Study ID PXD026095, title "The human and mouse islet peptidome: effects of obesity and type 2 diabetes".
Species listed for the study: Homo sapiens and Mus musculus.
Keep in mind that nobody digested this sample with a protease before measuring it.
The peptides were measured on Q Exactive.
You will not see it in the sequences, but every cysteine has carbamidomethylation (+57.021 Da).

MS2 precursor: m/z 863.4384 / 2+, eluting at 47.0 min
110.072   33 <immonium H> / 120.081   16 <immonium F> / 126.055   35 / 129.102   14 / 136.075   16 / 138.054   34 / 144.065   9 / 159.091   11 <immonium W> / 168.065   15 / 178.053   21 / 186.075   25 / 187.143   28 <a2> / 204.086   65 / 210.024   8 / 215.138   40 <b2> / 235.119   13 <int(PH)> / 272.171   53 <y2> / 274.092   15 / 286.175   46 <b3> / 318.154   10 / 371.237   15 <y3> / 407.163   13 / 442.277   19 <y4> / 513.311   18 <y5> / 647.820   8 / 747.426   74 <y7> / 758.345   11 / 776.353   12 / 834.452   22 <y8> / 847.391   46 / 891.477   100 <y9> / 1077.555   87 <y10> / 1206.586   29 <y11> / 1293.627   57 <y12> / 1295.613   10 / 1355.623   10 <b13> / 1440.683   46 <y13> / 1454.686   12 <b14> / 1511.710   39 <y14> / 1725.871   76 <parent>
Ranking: {"TLAFSEWGSPHAAVPR": "99%"}
Modifications: none; Elemental formula: C79H116N22O22; Precursor error: -0.7 ppm; Explained intensity: 70%; Protein's organism: Homo sapiens; Neutral mass: 1724.862 Da; Stretches of unproven order: T1-L2, P10-H11, P15-R16